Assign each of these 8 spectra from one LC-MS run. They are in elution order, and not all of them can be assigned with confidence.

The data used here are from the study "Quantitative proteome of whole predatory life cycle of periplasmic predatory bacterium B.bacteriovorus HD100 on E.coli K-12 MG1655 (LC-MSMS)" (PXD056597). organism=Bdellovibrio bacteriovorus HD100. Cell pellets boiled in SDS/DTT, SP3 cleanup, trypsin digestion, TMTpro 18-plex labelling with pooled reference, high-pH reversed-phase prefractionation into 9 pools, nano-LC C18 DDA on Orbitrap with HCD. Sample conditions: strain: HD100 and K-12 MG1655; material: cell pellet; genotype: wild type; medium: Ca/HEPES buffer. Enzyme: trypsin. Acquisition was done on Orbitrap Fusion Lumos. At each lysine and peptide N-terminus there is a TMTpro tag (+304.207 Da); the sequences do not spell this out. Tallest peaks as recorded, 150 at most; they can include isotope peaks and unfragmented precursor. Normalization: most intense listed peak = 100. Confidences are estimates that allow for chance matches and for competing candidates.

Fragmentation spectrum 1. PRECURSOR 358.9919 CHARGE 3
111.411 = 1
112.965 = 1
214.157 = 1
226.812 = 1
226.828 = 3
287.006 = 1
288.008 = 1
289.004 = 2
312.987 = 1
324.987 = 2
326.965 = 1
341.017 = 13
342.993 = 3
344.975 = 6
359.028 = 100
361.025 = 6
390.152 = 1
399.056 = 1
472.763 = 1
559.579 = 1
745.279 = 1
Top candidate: unassigned
Precursor neutral mass: 1073.954 Da

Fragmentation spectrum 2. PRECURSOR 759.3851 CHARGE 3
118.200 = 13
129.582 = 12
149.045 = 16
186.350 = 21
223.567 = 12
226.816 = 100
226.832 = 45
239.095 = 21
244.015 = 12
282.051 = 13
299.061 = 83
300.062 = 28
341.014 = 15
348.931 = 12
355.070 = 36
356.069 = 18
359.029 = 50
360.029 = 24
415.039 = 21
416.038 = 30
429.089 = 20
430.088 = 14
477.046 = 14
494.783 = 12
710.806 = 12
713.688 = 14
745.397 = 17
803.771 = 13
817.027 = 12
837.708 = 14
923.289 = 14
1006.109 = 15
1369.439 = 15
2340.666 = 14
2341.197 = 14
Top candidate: unassigned
Precursor neutral mass: 2275.133 Da

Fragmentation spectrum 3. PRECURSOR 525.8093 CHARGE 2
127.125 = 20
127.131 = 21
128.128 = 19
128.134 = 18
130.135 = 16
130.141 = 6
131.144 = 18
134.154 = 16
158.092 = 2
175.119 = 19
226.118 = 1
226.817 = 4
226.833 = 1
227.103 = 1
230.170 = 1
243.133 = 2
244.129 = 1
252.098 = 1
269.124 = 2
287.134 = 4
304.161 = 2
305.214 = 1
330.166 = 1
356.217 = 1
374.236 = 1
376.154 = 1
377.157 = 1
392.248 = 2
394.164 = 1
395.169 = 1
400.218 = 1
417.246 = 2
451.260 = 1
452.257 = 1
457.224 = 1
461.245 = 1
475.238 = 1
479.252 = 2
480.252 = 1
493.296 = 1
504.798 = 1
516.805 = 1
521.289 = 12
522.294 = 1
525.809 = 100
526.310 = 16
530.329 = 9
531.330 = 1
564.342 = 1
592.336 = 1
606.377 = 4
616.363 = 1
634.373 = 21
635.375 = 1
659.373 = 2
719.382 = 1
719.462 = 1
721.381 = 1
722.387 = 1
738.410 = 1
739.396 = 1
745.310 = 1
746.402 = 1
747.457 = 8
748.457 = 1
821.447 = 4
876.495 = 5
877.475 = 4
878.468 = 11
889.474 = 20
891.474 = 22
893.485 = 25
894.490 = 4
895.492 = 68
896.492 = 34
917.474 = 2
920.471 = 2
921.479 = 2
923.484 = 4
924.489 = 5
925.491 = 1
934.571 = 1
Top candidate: no peptide assigned
Precursor neutral mass: 1049.604 Da

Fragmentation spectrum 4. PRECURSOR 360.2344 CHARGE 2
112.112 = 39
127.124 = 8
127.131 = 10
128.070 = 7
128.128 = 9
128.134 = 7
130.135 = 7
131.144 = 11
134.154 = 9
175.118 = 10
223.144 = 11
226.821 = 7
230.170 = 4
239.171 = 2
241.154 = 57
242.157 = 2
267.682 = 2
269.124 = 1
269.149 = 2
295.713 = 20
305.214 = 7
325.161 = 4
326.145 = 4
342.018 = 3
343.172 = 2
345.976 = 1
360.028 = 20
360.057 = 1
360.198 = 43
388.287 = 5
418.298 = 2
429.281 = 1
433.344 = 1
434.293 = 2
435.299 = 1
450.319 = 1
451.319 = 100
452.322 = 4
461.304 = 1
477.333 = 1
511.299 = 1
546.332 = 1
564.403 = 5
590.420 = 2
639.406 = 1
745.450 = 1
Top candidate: no peptide assigned
Precursor neutral mass: 718.454 Da

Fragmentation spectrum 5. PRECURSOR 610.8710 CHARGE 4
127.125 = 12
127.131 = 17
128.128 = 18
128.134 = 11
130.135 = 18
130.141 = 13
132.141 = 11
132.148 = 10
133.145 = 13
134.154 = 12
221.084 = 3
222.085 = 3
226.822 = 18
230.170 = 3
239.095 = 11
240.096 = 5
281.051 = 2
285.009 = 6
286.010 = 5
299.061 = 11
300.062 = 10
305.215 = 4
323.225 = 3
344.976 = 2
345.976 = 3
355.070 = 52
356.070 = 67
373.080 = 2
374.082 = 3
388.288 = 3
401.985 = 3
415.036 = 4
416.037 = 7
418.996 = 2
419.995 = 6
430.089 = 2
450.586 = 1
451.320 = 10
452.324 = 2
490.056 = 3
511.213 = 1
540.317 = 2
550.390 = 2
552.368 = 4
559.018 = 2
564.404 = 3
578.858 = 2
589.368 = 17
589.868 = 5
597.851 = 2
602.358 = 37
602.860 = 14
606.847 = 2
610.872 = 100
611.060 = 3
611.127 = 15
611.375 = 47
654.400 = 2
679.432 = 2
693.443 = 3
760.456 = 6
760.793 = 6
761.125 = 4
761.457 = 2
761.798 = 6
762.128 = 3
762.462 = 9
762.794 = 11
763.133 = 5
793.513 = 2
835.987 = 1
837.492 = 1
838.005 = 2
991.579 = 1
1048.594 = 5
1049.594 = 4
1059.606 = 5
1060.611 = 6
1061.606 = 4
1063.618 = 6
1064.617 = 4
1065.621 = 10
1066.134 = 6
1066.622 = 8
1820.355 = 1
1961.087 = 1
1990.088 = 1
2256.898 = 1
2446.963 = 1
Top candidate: unassigned
Precursor neutral mass: 2439.455 Da

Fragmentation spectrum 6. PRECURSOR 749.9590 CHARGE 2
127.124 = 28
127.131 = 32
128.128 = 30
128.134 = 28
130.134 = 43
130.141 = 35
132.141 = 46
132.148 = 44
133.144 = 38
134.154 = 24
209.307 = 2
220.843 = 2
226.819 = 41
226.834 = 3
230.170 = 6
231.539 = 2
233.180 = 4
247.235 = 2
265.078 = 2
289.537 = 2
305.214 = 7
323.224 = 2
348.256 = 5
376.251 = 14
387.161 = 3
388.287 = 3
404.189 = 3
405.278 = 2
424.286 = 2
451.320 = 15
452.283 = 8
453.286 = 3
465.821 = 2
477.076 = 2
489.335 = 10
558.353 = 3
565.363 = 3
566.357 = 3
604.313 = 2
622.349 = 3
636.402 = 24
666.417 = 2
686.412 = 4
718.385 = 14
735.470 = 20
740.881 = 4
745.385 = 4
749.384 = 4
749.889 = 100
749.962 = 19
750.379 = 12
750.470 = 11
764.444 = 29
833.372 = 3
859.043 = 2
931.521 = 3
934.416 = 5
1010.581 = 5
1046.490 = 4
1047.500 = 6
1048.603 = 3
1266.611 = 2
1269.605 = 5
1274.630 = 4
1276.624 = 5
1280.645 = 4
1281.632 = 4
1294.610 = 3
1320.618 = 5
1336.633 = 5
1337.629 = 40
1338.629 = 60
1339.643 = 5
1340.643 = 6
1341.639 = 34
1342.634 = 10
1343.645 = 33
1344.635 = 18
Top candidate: AIFVPTDK
Estimated confidence: likely
Precursor neutral mass: 1497.903 Da
Annotated peaks: reporter at 127.124, reporter at 127.131, reporter at 128.128, reporter at 128.134, reporter at 130.134, reporter at 130.141, reporter at 132.141, reporter at 132.148, reporter at 133.144, reporter at 134.154, intact tag at 305.214, a_1 at 348.256, b_1 at 376.251, y_1 at 451.320, b_2 at 489.335, b_3 at 636.402, b_4 at 735.470, parent^2 at 749.962, parent^2+i at 750.470, y_4 at 764.444, y_6 at 1010.581, b_7 at 1048.603

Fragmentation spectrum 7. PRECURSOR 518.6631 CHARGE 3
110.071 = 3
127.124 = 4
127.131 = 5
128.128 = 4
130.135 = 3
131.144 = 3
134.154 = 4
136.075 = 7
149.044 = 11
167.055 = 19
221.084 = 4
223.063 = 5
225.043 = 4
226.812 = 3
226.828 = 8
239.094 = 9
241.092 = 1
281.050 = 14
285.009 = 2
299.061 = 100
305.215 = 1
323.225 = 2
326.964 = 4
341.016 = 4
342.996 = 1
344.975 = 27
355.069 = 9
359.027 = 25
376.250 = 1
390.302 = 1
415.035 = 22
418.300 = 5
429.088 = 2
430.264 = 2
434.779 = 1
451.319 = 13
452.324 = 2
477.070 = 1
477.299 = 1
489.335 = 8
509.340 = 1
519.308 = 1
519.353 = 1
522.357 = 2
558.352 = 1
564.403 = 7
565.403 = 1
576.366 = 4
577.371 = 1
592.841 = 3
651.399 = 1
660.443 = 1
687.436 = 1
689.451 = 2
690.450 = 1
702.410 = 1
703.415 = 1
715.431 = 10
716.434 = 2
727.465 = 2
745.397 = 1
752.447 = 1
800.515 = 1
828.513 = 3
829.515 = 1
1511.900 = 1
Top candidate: ALSILTEAK
Estimated confidence: probable
Share of listed intensity explained: 15%; Precursor neutral mass: 1552.967 Da
Annotated peaks: reporter at 127.124, reporter at 127.131, reporter at 128.128, reporter at 130.135, reporter at 131.144, reporter at 134.154, intact tag at 305.215, b_1 at 376.250, y_1 at 451.319, y_1+i at 452.324, b_2 at 489.335, y_2 at 522.357, b_3-H2O at 558.352, b_3 at 576.366, b_3+i at 577.371, y_3 at 651.399, b_4 at 689.451, b_4+i at 690.450, y_4 at 752.447

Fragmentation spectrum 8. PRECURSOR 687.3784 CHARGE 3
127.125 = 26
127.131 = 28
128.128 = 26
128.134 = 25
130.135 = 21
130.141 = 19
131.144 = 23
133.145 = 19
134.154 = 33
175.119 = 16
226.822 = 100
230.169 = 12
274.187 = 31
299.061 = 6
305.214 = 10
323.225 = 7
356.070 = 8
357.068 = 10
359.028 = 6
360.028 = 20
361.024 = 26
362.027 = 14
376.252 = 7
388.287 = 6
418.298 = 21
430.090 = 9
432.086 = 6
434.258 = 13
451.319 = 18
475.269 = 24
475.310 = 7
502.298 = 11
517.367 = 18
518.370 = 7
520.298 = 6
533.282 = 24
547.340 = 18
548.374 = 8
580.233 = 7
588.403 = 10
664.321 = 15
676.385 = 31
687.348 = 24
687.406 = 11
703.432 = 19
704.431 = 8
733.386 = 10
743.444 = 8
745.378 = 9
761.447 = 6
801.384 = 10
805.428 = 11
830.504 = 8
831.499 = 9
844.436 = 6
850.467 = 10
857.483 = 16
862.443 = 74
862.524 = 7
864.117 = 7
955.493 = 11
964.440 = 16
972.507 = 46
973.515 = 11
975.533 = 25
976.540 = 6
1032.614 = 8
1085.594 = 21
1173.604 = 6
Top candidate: unassigned
Precursor neutral mass: 2059.113 Da